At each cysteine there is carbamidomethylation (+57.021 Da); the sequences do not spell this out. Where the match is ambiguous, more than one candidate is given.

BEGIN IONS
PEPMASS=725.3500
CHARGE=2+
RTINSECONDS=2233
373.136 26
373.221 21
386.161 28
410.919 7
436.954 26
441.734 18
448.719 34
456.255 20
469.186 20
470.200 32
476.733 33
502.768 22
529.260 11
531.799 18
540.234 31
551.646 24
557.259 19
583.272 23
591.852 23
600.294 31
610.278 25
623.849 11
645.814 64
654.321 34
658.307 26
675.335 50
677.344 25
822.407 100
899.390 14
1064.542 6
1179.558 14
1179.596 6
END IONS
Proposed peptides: {"AAQDEIFSNTTPR": 0.99}
Elemental formula: C61H96N18O23
Calculated mass: 1448.6896 Da
Explained intensity: 49%
Bonds covered: 6 of 12
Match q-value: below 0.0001
Species: Bos taurus
Neutral mass: 1448.685 Da
Assignments: 373.136 [int. QDE], 373.221 [y3], 386.161 [b4], 456.255 [y4-H2O], 610.278 [b6-H2O], 645.814 [y11-NH3 2+], 654.321 [y11 2+], 658.307 [y6-NH3], 675.335 [y6], 822.407 [y7], 1064.542 [y9], 1179.558 [y10]

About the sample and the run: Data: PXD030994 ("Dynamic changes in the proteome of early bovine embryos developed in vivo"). Organism: Bos taurus. Peptides were generated by digestion with trypsin. Instrument = timsTOF Pro.